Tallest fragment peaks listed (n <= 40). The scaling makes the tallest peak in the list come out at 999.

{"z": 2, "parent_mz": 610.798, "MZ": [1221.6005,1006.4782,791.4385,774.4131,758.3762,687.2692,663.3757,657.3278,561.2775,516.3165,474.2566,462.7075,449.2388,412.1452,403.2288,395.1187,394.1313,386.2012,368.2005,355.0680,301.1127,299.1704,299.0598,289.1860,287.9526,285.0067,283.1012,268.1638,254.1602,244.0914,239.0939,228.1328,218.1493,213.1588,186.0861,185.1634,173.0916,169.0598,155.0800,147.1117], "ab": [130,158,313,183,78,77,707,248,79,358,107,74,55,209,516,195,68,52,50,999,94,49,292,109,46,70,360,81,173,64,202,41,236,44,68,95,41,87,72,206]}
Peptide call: EGNEQFINAAK
Certainty: near certain
Modified residues: none; Chemical formula: C52H81N15O19; Monoisotopic mass: 1219.5833 Da; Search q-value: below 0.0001; Peptide ends: one end was not made by the enzyme; Order not shown by the fragments: E1-N3
Explained peaks: 147.11 (y(1)), 169.06 (b(2)-H2O), 186.09 (internal NA), 218.15 (y(2)), 228.13 (internal IN), 244.09 (internal NE), 283.10 (b(3)-H2O), 289.19 (y(3)), 299.17 (internal INA), 301.11 (b(3)), 386.20 (y(4)-NH3), 403.23 (y(4)), 412.15 (b(4)-H2O), 516.32 (y(5)), 663.38 (y(6)), 687.27 (b(6)-H2O), 774.41 (y(7)-NH3), 791.44 (y(7))

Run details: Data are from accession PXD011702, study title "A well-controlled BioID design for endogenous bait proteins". Organism of origin: Homo sapiens. Peptides were produced with trypsin as the protease. Instrument for these spectra: Q Exactive. Charge deconvolution was applied to those fragments whose charge was readable.